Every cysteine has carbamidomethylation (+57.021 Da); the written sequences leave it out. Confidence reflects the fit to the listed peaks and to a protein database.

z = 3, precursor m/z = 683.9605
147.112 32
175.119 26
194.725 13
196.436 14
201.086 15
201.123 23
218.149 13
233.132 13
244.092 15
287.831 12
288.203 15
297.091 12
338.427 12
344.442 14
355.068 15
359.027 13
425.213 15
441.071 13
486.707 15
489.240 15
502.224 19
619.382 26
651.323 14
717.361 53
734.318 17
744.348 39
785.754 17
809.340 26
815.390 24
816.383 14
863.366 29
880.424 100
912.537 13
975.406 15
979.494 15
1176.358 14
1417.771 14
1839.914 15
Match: SREELEAEDQEEEEEAK 0.90
Molecular formula: C81H128N22O40; Monoisotopic mass: 2048.8658 Da; Precursor error: -3.0 ppm; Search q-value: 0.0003; From protein: UTP3 small subunit processome component (utp3, A0A671WC09)
Peak identities:
| m/z | ion |
|---|---|
| 147.112 | y1 |
| 218.149 | y2 |
| 734.318 | y6 |
| 863.366 | y7 |
| 502.224 | b4 |
| 744.348 | b6 |
| 815.390 | b7 |
| 201.123 | y2-NH3 |

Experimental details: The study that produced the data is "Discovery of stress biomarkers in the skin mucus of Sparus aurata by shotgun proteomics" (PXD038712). The sample was taken from Sparus aurata. Conditions of this sample: material: skin mucus; treatment: hypoxia. The proteins were cleaved with trypsin. Spectra from Q Exactive.